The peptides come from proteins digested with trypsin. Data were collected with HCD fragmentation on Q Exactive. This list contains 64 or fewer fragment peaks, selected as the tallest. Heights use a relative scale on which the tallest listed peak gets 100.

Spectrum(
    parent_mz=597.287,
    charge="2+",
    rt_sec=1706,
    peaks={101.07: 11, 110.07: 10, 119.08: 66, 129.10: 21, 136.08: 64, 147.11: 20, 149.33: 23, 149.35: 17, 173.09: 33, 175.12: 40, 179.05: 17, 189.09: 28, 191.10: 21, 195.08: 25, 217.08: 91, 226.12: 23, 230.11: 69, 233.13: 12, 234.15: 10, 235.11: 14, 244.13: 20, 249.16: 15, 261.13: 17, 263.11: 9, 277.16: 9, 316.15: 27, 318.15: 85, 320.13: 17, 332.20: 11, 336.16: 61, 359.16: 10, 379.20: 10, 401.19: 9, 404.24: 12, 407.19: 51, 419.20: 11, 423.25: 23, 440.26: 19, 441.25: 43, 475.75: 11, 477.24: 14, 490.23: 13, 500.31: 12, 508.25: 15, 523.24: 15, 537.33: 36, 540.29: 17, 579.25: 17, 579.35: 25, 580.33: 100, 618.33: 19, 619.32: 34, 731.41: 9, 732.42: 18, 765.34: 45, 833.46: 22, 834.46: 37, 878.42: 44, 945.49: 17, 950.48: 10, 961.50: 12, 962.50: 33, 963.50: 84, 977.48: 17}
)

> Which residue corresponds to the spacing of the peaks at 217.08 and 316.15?
The distance between the peaks is 99.07, which fits the residue mass of valine (V), 99.07.

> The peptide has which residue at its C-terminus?
K, lysine.

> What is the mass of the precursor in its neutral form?
Computed: 1192.559 Da. Method: (m/z − 1.00728) × 2.

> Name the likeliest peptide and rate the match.
SEVLNQSSDSK [99%]

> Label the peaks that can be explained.
147.11 → y1
234.15 → y2
523.24 → y5
765.34 → y7
878.42 → y8
977.48 → y9
217.08 → b2
316.15 → b3
129.10 → y1-H2O
189.09 → a2
101.07 → imm. Q
Looks chimeric with: TQETLSQAGQK, 2+, precursor 595.80. Ions: b2 230.11, y3 332.20, b3 359.16, y6 618.33, y7 731.41